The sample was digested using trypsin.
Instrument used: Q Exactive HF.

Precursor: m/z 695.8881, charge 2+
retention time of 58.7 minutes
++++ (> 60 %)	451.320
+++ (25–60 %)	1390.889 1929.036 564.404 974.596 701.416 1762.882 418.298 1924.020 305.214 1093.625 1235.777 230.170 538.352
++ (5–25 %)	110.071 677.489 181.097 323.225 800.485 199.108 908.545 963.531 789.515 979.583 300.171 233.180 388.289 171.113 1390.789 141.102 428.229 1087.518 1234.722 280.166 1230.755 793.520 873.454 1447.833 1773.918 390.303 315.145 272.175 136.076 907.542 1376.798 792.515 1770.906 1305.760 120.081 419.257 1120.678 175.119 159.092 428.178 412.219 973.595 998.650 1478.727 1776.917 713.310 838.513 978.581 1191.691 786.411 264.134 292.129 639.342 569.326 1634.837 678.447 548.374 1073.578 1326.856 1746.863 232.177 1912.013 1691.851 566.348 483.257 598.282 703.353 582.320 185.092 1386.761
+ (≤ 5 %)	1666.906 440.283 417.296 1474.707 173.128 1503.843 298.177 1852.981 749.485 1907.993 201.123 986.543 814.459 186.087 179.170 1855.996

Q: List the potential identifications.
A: IWQYVYSK(tmtpro)
Est. probability: 99%

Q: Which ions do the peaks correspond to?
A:
y1 451.320
y3 701.416
cleaved tag 305.214
y2 538.352
y4 800.485
b2 300.171
b3 428.229
a2 272.175
imm. Y 136.076
imm. W 159.092
y7++ 639.342

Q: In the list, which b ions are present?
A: b2 and b3.

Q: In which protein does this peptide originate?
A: Alpha-centractin (Actr1a, P85515), residues 89 to 96; number of other genes with the same peptide: 2.

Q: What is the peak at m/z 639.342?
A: Ion: y7++. m/z: 639.342. Corresponds to the last 7 residues (WQYVYSK), charge 2+.

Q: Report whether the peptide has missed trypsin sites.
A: Missed cleavages: none.